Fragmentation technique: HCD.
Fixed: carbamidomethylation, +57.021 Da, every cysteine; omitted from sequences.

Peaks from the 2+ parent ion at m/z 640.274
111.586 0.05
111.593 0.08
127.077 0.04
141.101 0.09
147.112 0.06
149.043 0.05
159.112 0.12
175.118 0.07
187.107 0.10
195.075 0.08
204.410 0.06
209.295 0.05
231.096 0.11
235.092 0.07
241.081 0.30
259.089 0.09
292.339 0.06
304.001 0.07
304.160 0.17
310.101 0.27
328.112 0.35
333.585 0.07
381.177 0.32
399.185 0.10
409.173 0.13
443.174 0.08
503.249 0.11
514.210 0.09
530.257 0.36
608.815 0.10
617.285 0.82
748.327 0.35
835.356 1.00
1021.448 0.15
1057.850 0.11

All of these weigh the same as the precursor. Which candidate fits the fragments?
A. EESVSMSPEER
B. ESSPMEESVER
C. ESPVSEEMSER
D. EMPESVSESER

A, namely EESVSMSPEER. Matched b and y ions per candidate: 8 for A, 2 for B, 2 for C and 2 for D.

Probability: 0.99
Peak labels: internal SV-CO (159.112) | y_1 (175.118) | internal SV (187.107) | a_2 (231.096) | b_2-H2O (241.081) | b_2 (259.089) | y_2 (304.160) | b_3-H2O (328.112) | y_7-H2O^2 (409.173) | internal SPEE (443.174) | b_5-H2O (514.210) | y_4 (530.257) | y_5 (617.285) | y_6 (748.327) | y_7 (835.356) | y_9 (1021.448)